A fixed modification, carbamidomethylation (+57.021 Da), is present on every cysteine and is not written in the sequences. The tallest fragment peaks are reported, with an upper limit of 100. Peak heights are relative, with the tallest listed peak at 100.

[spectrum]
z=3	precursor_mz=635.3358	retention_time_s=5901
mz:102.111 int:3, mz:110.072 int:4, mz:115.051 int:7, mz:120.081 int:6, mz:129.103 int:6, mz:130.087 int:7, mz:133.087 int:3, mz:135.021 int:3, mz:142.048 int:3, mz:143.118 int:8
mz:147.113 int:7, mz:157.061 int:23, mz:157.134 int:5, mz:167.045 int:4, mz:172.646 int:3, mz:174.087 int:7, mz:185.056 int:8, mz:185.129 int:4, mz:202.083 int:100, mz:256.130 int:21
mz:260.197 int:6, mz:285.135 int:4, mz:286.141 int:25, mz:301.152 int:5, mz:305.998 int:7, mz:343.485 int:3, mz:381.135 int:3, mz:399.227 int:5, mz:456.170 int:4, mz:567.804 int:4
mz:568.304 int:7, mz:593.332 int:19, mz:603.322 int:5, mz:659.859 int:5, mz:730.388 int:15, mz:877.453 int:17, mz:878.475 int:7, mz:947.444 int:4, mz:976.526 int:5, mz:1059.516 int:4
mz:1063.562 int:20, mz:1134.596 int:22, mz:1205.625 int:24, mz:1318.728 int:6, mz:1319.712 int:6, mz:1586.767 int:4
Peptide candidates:
  SNVDGILAASVFHFGEIK | very strong, 99%
PTMs: none
Molecular formula: C87H134N22O26
Theoretical neutral mass: 1902.9840 Da
Mass error: +0.8 ppm
Explained intensity: 73%
From protein: Imidazole glycerol phosphate synthase subunit HisF (hisF, Q18C74)
Location: 218-235
Measured neutral mass: 1902.986 Da
Residues the ladder does not order: S1-N2, D4-I6, F14-E16
Explained peaks: {"y1": 147.113, "y2": 260.197, "y5": 593.332, "y6": 730.388, "y7": 877.453, "y8": 976.526, "y9": 1063.562, "y10": 1134.596, "y10(2+)": 567.804, "y11": 1205.625, "y11(2+)": 603.322, "y12": 1318.728, "y12(2+)": 659.859, "b2": 202.083, "b3": 301.152, "y1-H2O": 129.103, "y1-NH3": 130.087, "b2-NH3": 185.056, "b5-NH3": 456.170, "a2": 174.087, "int(LA-CO)": 157.134, "int(LA)": 185.129, "int(FH)": 285.135, "int(DGI)": 286.141, "int(DGIL)": 399.227, "imm H": 110.072, "imm F": 120.081}

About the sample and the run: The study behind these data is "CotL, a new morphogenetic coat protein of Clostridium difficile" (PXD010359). Organism(s): Clostridioides difficile 630. The sample: strain: 630; material: spores; extract: total spore proteins, urea 8 M. Enzyme used for proteolysis: trypsin. Acquisition: HCD on Q Exactive HF.